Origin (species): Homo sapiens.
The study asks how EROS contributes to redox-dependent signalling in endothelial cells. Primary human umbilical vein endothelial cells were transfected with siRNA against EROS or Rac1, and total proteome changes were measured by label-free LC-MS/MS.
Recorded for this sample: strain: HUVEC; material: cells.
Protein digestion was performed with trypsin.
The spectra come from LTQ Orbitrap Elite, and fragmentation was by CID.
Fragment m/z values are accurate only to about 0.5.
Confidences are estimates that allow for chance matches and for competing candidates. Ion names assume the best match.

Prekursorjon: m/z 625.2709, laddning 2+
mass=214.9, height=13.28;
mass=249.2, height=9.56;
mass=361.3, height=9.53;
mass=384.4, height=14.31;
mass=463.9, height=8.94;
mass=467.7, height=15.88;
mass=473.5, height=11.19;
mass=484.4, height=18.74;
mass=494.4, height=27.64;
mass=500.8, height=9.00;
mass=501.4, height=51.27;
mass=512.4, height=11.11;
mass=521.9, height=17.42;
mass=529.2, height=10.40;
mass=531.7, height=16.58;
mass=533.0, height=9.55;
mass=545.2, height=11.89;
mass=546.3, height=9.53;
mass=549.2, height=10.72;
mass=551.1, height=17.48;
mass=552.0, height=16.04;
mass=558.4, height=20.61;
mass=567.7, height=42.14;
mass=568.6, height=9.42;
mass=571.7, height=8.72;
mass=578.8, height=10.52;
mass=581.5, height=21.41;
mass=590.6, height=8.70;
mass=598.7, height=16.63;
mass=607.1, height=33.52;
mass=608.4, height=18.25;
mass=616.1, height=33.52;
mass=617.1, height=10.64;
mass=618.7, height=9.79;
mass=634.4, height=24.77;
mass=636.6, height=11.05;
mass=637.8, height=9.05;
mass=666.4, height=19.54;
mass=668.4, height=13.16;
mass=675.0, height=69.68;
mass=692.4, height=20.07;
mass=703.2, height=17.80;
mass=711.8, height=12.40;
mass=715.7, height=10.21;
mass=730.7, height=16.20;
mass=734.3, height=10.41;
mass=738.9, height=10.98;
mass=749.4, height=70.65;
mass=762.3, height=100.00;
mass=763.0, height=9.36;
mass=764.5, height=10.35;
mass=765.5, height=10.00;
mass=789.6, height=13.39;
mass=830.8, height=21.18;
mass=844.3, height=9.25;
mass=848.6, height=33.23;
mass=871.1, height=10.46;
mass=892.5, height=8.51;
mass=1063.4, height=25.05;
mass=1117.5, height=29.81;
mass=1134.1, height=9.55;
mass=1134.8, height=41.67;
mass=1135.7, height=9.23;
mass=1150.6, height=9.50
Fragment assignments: no ion series assigned
Best candidate: no peptide assigned
Measured neutral mass: 1248.527 Da